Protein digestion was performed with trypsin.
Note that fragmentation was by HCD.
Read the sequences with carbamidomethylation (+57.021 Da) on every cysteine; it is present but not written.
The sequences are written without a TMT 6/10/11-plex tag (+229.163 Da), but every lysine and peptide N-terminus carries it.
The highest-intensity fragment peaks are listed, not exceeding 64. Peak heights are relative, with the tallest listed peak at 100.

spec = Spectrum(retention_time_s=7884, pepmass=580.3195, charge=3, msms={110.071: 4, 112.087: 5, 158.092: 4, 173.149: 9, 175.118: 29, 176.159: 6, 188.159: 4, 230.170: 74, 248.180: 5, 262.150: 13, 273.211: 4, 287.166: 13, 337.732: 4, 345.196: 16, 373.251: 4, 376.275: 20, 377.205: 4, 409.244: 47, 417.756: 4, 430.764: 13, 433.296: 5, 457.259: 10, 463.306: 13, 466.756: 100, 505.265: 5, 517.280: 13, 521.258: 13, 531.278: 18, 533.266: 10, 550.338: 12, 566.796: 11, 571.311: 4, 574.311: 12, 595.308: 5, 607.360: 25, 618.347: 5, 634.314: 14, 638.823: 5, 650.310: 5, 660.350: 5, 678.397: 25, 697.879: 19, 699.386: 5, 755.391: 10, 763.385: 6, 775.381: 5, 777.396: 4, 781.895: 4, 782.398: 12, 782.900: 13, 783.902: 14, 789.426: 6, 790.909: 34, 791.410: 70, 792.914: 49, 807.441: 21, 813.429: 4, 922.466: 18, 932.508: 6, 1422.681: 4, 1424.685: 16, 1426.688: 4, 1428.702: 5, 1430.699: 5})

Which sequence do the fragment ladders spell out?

Precursor m/z 580.3195, charge 3+, neutral mass 1737.937 Da.

y ions, from the C-terminus, starting at water plus a proton (19.018):
y1 376.275: +357.257 = K(+229.16)
y2 463.306: +87.031 = S
y3 550.338: +87.032 = S
y4 607.360: +57.022 = G
y5 678.397: +71.037 = A
y6 807.441: +129.044 = E
y7 922.466: +115.025 = D
Last y ion to MH+: 816.48 = a stretch of undetermined residues

Stepping through the b ions from the N-terminus, beginning from a proton (1.007):
b1 345.196: +344.189 = D with the terminal +229.16
b 932.508: +587.312 = a stretch of undetermined residues

b 345.196 plus y 922.466 differs from the neutral mass plus two protons by 472.29 = a mass that would fit D + K(+229.16)

Putting the steps together: D<472.29>DEAGSSK. This is not a full sequence.

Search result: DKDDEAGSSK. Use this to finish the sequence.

The gap of 472.29 is K[TMT6plex]D, calculated 472.285.
The peptide's calculated mass is 1737.935 Da.

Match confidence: 99%
Explained peaks:
  376.275 y1
  463.306 y2
  550.338 y3
  607.360 y4
  678.397 y5
  807.441 y6
  922.466 y7
  697.879 y9++
  345.196 b1
  409.244 b3++
  932.508 b4
  466.756 b4++
  531.278 b5++
  566.796 b6++
  595.308 b7++
  638.823 b8++
  789.426 y6-H2O
  574.311 precursor-H2O+++
  230.170 cleaved tag